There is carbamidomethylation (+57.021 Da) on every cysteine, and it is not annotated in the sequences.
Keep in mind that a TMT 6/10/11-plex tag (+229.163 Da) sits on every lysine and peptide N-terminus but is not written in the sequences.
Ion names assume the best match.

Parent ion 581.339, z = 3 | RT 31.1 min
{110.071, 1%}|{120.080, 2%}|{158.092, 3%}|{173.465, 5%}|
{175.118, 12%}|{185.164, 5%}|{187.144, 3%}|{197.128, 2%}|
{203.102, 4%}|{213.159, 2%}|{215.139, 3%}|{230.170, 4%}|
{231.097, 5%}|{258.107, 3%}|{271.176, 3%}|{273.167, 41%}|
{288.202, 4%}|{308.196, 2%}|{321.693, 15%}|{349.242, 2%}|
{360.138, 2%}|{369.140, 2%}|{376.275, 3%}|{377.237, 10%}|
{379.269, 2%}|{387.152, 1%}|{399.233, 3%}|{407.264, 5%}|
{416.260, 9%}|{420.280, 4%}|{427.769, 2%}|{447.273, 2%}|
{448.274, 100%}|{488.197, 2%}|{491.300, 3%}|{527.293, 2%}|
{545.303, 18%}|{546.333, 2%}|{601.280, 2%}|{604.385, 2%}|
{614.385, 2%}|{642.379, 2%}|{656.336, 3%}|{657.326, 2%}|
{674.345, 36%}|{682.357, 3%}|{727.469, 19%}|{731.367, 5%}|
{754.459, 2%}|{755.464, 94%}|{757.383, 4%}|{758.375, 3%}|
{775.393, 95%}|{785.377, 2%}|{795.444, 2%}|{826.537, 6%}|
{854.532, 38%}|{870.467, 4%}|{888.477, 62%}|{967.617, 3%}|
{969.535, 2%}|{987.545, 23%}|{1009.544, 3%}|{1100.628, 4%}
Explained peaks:
120.08,immonium F
158.09,y1-NH3
175.12,y1
185.16,int(LV-CO)
187.14,int(IT-CO)
197.13,int(IT-H2O)
203.10,int(TE-CO)
213.16,int(LV)
215.14,int(IT)
230.17,cleaved tag
231.10,int(TE)
258.11,int(EQ)
271.18,y2-NH3
288.20,y2
308.20,int(PPL)
349.24,a1
360.14,int(TEE)
369.14,int(EEQ-H2O)
377.24,b1
387.15,int(EEQ)
399.23,y3-NH3
407.26,int(PPLV)
416.26,y3
420.28,a2
448.27,b2
488.20,int(TEEQ)
527.29,y4-H2O
545.30,y4
614.39,a4
642.38,b4
656.34,y5-H2O
674.35,y5
727.47,a5
755.46,b5
757.38,y6-H2O
775.39,y6
826.54,a6
854.53,b6
870.47,y7-H2O
888.48,y7
967.62,b7
969.54,y8-H2O
987.55,y8
1100.63,y9
Putative IDs: {"FAPPLVITEEQLR": "99%"}
Mods: only the fixed ones
Matched intensity: 86%
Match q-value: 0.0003
Protein: Ornithine aminotransferase (CTHT_0070940, G0SFI4)
Protein positions: 413-425
Protein's organism: Chaetomium thermophilum
Residues whose order the peaks leave open: none

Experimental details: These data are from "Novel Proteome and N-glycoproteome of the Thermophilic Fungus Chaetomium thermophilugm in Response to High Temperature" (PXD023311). The sample was sourced from Thermochaetoides thermophila. Experimental condition: strain: CGMCC 3.17990; material: mycelium; medium: CCM medium; time: 3 days growth; temperature: 30, 50 and 55 °C mixed in one TMT set; fraction: 7. The sample was digested using trypsin. Instrument and fragmentation method: Q Exactive Plus, HCD.